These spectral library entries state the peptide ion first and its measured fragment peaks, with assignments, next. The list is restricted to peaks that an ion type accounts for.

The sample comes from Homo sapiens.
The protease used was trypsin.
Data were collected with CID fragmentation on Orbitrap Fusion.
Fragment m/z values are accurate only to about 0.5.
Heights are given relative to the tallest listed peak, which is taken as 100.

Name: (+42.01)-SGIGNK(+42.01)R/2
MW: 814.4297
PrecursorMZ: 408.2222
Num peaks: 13
175.06 2 y1
272.15 25 a3
300.15 38 b3
315.23 9 y5²⁺
343.58 36 y6²⁺
345.29 4 y2
357.09 8 b4
399.41 70 precursor-H2O²⁺
459.12 11 y3
471.29 2 b5
516.21 100 y4
517.16 8 y4 iso1
641.27 4 b6
Est. probability: 99%

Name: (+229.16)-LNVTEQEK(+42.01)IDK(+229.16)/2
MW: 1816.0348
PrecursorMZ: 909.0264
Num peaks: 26
315.36 8 a1
343.33 15 b1
376.36 100 y1
377.34 18 y1 iso1
457.31 31 b2
491.25 26 y2
492.28 7 y2 iso1
528.26 17 a3
556.48 26 b3
557.47 7 b3 iso1
604.34 13 y3
657.39 17 b4
774.51 33 y4
775.62 18 y4 iso1
786.37 34 b5
897.63 7 b6-NH3
900.38 41 precursor-H2O²⁺
1014.63 10 y6-NH3
1031.60 19 y6
1043.48 24 b7
1160.78 13 y7
1213.83 16 b8
1261.79 26 y8
1326.82 10 b9
1441.95 41 b10
1474.96 12 y10
Est. probability: 99%